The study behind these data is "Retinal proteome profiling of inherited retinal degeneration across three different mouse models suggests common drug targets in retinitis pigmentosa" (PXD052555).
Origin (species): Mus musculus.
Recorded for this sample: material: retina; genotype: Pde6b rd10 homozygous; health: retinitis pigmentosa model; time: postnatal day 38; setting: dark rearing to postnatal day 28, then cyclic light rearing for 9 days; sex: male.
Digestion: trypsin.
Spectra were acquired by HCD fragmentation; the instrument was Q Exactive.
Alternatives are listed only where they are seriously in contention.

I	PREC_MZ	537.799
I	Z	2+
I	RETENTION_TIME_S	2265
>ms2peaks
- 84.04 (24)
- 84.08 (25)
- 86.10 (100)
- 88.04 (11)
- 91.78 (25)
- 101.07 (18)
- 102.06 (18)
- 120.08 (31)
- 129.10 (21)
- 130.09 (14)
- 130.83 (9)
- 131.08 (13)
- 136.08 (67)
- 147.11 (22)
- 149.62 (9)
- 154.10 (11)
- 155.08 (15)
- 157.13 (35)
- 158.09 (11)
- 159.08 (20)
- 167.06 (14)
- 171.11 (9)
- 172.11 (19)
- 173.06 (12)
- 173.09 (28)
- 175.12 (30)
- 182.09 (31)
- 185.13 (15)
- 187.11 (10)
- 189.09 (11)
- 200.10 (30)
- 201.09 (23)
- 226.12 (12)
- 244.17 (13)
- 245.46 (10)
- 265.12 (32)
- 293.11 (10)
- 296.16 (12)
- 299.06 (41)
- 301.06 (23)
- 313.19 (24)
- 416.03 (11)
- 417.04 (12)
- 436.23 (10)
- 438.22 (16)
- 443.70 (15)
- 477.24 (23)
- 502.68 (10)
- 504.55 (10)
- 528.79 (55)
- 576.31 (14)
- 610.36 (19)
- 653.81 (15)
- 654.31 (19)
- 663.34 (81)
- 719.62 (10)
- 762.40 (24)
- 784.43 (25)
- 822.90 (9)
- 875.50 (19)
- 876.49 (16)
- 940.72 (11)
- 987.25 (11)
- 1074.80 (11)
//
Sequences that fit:
#1 QALVSVSQSR (0.99)
Mods: none
Molecular formula: C44H79N15O16
Monoisotopic mass: 1073.5829 Da
Bond coverage: 6 of 9
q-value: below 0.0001
Source protein: Keratin, type II cytoskeletal 1b (Krt77, Q6IFZ6)
Position in protein: 32-41
Observed mass: 1073.583 Da
Stretches of unproven order: Q1-A2, S7-S9
Assignments:
m/z 175.12: y1+ +R
m/z 477.24: y4+ +SQS
m/z 576.31: y5+ +V
m/z 663.34: y6+ +S
m/z 762.40: y7+ +V
m/z 875.50: y8+ +L
m/z 200.10: b2+ +QA
m/z 313.19: b3+ +L
m/z 158.09: y1-NH3+
m/z 182.09: b2-H2O+
m/z 296.16: b3-NH3+
m/z 101.07: a1+
m/z 172.11: a2+
m/z 528.79: parent-H2O++
m/z 84.04: Imm-Q-NH3
m/z 86.10: Imm-L/I